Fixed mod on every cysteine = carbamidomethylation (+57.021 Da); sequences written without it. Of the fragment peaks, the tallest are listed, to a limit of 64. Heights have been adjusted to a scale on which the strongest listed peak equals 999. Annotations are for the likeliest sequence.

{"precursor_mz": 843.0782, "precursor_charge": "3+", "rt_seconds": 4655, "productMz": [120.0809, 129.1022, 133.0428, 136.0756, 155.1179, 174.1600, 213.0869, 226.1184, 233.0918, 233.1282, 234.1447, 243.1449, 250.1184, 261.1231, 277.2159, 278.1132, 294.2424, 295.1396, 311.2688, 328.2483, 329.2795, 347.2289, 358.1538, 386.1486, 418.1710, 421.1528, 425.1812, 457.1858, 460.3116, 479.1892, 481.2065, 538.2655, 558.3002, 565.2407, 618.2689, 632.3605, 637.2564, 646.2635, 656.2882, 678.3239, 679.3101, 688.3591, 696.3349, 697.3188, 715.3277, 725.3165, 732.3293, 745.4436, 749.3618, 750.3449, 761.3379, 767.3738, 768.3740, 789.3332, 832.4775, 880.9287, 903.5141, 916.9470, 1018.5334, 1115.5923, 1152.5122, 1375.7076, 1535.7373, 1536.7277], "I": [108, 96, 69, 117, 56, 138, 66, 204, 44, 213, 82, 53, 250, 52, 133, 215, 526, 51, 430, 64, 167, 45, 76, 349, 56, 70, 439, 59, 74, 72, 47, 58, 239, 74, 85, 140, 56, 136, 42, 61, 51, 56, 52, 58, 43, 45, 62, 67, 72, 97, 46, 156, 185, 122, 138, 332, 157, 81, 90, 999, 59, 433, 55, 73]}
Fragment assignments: 120.08 [imm. F], 129.10 [y1-H2O+], 133.04 [imm. C(cam)], 136.08 [imm. Y], 213.09 [internal-PD], 226.12 [internal-PQ], 233.13 [internal-PY-CO], 234.14 [y2+], 250.12 [a2+], 261.12 [internal-PY], 278.11 [b2+], 347.23 [y3+], 386.15 [internal-PQC], 421.15 [internal-CPY], 425.18 [b3+], 457.19 [internal-APQC], 460.31 [y4+], 538.27 [b4+], 558.30 [y11++], 632.36 [y6+], 646.26 [internal-PQCPY], 678.32 [b6-H2O+], 679.31 [b6-NH3+], 688.36 [y13++], 696.33 [b6+], 745.44 [y7+], 749.36 [b7-H2O+], 750.34 [b7-NH3+], 767.37 [b7+], 768.37 [y14++], 832.48 [y8+], 880.93 [y16++], 903.51 [y9+], 1018.53 [y10+], 1115.59 [y11+], 1152.51 [b10+], 1375.71 [y13+], 1535.74 [y14+], 1536.73 [y14+ isotope]
Assignment: NYFLSAAPQCPYPDASLGDLLSK [99%]
Monoisotopic mass: 2526.2101 Da
Bonds covered: 16 of 22
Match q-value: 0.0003
Source protein: Chitinase 2 (CHT2, P40953)
Protein positions: 178-200
Protein's organism: Candida albicans
Observed mass: 2526.213 Da
Residues whose order the peaks leave open: N1-Y2, S5-A6, P8-Q9, P11-Y12, G18-D19, S22-K23

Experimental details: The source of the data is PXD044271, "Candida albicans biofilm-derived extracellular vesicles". Derived from Candida albicans. Experimental condition: strain: SC5314; material: biofilm-derived extracellular vesicles; medium: RPMI 1640 with HEPES; time: 48 h biofilm growth. Proteolysis: trypsin. The peptides were measured on Q Exactive HF.